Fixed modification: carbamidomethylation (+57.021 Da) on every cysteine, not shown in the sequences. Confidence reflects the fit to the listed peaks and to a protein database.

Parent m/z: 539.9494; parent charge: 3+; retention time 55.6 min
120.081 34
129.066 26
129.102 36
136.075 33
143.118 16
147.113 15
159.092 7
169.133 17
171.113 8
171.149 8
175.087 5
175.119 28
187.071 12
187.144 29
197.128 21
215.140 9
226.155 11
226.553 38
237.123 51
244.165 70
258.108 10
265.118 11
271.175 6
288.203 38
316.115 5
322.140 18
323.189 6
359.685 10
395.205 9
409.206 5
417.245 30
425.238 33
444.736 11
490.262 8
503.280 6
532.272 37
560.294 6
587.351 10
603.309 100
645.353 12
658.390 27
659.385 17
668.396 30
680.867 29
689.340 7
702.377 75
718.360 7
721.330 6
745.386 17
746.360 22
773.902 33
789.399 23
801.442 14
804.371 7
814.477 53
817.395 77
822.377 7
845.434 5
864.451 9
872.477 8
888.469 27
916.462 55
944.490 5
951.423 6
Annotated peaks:
175.119  y1
288.203  y2
417.245  y3
532.272  y4
603.309  y5
702.377  y6
801.442  y7
872.477  y8
645.353  y12^2+
680.867  y13^2+
745.386  y14^2+
773.902  y15^2+
129.066  b2
258.108  b3
746.360  b8
817.395  b9
916.462  b10
271.175  y2-NH3
718.360  a8
789.399  a9
888.469  a10
143.118  AV-CO internal
171.113  AV internal
187.071  GE internal
316.115  ADE internal
120.081  immonium F
Possible identities: {"AGEAGRGFAVVADEIR": "99%"}
Mods: none | Elemental formula: C69H112N22O23 | Precursor mass error: -0.4 ppm | Matched intensity: 53% | Bond coverage: 12 of 15 | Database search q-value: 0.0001 | Residues whose order the peaks leave open: G5-F8
Probably co-isolated: TYGVAGIIER/2 at m/z 539.80, with b2 265.118, b3 322.140, y5 587.351, y6 658.390, y8 814.477

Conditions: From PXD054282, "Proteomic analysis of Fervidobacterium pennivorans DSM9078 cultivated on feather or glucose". The sample was taken from Fervidobacterium pennivorans DSM 9078. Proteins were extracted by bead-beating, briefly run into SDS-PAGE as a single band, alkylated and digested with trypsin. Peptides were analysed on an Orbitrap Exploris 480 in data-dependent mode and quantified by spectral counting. Experimental condition: strain: DSM 9078; genome: CP003260. Proteins were digested with trypsin. Instrument = Orbitrap Exploris 480.